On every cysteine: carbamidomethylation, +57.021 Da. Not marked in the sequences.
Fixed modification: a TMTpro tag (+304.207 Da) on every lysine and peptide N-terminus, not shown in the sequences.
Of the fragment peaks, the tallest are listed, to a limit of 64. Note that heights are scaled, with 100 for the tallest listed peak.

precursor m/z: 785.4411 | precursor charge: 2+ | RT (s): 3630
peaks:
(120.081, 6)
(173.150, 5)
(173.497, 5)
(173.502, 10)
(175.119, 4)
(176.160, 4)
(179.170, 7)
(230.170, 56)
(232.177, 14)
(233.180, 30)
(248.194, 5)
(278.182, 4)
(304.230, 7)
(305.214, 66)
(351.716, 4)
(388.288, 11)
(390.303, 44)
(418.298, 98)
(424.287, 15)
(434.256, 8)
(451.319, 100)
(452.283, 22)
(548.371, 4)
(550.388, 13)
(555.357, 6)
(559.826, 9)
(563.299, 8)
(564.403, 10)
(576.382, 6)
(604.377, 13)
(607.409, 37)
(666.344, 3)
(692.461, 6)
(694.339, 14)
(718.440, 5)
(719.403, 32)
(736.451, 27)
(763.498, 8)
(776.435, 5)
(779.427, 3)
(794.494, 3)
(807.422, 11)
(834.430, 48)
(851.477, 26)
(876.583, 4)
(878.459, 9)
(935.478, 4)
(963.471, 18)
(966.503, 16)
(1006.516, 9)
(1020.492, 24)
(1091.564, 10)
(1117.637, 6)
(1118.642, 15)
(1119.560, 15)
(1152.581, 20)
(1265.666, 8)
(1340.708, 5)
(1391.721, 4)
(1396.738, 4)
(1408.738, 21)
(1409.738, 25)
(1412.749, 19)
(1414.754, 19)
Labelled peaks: y1 at 451.32; y2 at 550.39; y3 at 607.41; y4 at 736.45; y5 at 851.48; y6 at 966.50; y7 at 1152.58; b1 at 418.30; b2 at 604.38; b3 at 719.40; b4 at 834.43; b5 at 963.47; b6 at 1020.49; b7 at 1119.56; y4-H2O at 718.44; a1 at 390.30; a2 at 576.38; a5 at 935.48; a7 at 1091.56; p-H2O²⁺ at 776.44; intact tag at 305.21
Proposed sequence: LWDDEGVK - confident
Chemical formula: C59[13C]14H114N12[15N]4O21
Monoisotopic mass: 1568.8696 Da
Precursor mass error: -1.2 ppm
Share of listed intensity explained: 58%
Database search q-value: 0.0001
From protein: Guanine nucleotide-binding protein G(olf) subunit alpha (Gnal, P38406)
Species: Rattus norvegicus
Observed mass: 1568.868 Da

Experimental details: The sample material stems from Rattus norvegicus. Sample details: material: whole brain. The peptides come from proteins digested with trypsin. Recorded with HCD fragmentation (instrument: Orbitrap Fusion).